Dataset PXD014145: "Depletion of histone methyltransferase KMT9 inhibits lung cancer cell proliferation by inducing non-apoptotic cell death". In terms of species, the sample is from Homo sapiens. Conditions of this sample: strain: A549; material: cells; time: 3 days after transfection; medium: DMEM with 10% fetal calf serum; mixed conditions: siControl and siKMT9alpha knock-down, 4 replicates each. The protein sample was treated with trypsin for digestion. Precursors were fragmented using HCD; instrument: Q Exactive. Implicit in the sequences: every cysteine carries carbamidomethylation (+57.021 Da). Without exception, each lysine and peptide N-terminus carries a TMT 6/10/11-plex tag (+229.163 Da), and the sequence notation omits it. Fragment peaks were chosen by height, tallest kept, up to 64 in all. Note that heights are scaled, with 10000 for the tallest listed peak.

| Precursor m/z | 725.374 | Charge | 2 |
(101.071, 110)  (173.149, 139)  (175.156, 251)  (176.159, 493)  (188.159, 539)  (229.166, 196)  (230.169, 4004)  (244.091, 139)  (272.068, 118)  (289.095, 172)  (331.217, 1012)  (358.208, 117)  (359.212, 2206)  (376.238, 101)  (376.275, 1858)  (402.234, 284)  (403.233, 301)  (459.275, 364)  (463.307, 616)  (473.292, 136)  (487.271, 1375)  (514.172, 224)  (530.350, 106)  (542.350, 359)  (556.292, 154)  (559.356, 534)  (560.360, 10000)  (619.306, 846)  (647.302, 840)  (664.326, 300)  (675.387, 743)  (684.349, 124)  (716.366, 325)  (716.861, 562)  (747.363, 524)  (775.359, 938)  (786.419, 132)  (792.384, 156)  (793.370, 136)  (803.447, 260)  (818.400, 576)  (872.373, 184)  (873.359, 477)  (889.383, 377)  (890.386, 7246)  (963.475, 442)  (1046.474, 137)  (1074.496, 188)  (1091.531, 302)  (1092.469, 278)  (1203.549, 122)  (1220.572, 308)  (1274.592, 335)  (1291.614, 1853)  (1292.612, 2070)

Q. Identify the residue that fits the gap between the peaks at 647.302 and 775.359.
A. With a residue mass of 128.059, glutamine (Q) matches the gap of 128.057.

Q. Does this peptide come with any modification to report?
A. No, there is none to report.

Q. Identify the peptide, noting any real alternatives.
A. EQCQDPSK (confidence 0.99)

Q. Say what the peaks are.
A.
101.071: Imm-Q
230.169: intact tag
244.091: QD internal
289.095: QC internal
331.217: a1
359.212: b1
376.275: y1
459.275: a2
463.307: y2
487.271: b2
542.350: y3-H2O
560.360: y3
619.306: a3
647.302: b3
675.387: y4
716.366: precursor-H2O^2
716.861: precursor-NH3^2
747.363: a4
775.359: b4
786.419: y5-NH3
803.447: y5
872.373: b5-H2O
873.359: b5-NH3
890.386: b5
963.475: y6
1091.531: y7

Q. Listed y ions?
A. y1, y2, y3, y4, y5, y6 and y7.

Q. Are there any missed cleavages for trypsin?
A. The peptide contains none.

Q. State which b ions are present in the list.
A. b1, b2, b3, b4 and b5.